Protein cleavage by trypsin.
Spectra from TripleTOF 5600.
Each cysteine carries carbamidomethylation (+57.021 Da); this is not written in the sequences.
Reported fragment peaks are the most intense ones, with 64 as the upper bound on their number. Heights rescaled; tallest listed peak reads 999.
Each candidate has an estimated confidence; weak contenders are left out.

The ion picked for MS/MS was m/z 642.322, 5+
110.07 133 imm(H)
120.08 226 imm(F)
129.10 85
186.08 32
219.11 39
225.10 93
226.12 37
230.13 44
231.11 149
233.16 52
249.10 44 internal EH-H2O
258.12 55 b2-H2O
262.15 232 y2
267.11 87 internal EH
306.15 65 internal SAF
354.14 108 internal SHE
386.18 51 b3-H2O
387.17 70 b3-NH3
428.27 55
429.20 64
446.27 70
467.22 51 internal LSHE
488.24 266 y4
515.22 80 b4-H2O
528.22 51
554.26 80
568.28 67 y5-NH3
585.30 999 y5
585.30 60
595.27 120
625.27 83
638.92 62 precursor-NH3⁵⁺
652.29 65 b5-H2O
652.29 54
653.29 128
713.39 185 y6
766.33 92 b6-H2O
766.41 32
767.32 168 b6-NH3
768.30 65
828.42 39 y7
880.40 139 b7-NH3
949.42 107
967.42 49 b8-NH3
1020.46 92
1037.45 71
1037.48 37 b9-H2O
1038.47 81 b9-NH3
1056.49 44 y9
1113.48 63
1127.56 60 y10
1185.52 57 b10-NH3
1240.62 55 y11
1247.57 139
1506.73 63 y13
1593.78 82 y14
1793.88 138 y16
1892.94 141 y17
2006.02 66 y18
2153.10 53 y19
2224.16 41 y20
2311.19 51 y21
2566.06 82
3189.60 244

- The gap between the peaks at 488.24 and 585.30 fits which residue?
  The gap equals 97.06 and corresponds to proline (P), which has a residue mass of 97.05.

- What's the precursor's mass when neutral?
  Neutral mass: 3206.574 Da; formula: (m/z − 1.00728) × 5.

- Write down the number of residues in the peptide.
  It has 28 residues.

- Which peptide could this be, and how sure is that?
  1. QFQEHNLSAFLVSLSHELANNDKPPESR | near certain

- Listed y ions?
  y2, y4, y5, y6, y7, y9, y10, y11, y13, y14, y16, y17, y18, y19, y20 and y21.